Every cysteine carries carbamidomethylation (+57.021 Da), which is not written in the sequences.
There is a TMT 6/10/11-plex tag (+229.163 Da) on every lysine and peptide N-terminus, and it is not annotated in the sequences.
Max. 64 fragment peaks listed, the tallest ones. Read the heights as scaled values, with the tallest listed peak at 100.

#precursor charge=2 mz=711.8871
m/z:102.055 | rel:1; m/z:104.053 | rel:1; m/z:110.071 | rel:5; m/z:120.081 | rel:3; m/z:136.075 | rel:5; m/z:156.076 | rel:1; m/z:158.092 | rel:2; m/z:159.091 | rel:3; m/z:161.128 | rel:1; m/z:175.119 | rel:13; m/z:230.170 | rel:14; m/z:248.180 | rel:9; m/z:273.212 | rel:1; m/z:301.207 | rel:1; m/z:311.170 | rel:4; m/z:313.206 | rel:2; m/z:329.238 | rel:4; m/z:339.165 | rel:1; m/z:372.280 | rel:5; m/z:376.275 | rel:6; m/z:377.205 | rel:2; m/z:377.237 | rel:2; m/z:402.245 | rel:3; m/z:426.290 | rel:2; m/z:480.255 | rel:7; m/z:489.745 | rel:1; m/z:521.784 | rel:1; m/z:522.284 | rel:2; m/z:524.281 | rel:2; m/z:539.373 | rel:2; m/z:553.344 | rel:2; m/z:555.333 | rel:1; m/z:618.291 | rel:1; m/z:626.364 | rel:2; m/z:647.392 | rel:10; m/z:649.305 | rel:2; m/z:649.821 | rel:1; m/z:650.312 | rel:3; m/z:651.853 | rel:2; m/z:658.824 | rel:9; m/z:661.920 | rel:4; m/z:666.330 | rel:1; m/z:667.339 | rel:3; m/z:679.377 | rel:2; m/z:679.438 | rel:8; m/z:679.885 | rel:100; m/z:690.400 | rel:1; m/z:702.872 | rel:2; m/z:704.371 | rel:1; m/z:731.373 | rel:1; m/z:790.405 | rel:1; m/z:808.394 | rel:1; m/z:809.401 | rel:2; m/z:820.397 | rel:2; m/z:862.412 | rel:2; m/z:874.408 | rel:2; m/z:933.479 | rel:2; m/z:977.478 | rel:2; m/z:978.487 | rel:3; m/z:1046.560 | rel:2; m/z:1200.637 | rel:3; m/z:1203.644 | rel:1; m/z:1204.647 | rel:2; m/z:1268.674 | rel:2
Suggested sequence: M[+15.9949]ILSMAENIR
Probability: 90%
Mods: oxidation on M1
Error: +1.6 ppm
Intensity explained: 51%
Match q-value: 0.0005
Protein: Bifunctional (P)ppGpp synthetase/guanosine-3',5'-bis(Diphosphate) 3'-pyrophosphohydrolase (DQK91_13340, A0A6P1ZEZ1)
Protein positions: 122-131
Taxon: Oceanidesulfovibrio marinus
Measured neutral mass: 1421.760 Da
Fragment matches:
m/z 175.119: y1
m/z 402.245: y3
m/z 820.397: y7
m/z 933.479: y8
m/z 1046.560: y9
m/z 377.205: b1
m/z 690.400: b4
m/z 158.092: y1-NH3
m/z 426.290: b2-CH4SO
m/z 539.373: b3-CH4SO
m/z 679.885: precursor-CH4SO 2+
m/z 702.872: precursor-H2O 2+
m/z 102.055: Imm-E
m/z 104.053: Imm-M
m/z 230.170: cleaved tag

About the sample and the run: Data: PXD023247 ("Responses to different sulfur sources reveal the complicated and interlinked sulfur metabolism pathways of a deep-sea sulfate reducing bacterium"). The sample material stems from Oceanidesulfovibrio marinus. Conditions of this sample: run type: fraction series; strain: CS1; material: cells. The sample was digested using trypsin. Run on Q Exactive Plus, fragmented with HCD.